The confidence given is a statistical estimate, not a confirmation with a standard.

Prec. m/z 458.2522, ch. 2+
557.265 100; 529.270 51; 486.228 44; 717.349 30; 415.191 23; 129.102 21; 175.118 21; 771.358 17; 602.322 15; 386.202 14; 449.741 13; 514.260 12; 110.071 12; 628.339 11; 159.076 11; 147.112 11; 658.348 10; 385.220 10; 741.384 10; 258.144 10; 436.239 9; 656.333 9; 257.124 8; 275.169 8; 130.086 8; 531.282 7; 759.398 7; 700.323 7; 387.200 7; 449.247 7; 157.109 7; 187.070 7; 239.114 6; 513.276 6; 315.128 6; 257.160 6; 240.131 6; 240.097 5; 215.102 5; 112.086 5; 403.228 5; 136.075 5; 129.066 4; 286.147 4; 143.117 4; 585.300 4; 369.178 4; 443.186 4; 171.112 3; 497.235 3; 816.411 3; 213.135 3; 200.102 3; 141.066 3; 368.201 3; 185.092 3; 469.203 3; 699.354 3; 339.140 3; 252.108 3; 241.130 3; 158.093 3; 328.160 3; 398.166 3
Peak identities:
175.12	y1
658.35	y6
759.40	y7
741.38	b7
157.11	y1-H2O
158.09	y1-NH3
241.13	b2-NH3
449.25	prec-H2O^2
449.74	prec-NH3^2
112.09	imm. R-NH3
First choice: RTPIGTDR
ID confidence: 0.75
Probable second peptide in the scan: REEAAVDAQQQK, 3+, precursor 458.23. Ions: y1 147.11, y2 275.17, y3 403.23, b3 415.19, b4 486.23, b5 557.27, y5 602.32, b6 656.33, y6 717.35, b7 771.36

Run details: The material is from Homo sapiens. Sample details: strain: A549; material: cell lysate immunoprecipitate; extract: anti-FLAG immunoprecipitation. Digestion of the proteins employed trypsin. Instrument: Orbitrap Exploris 480 (fragmentation by HCD).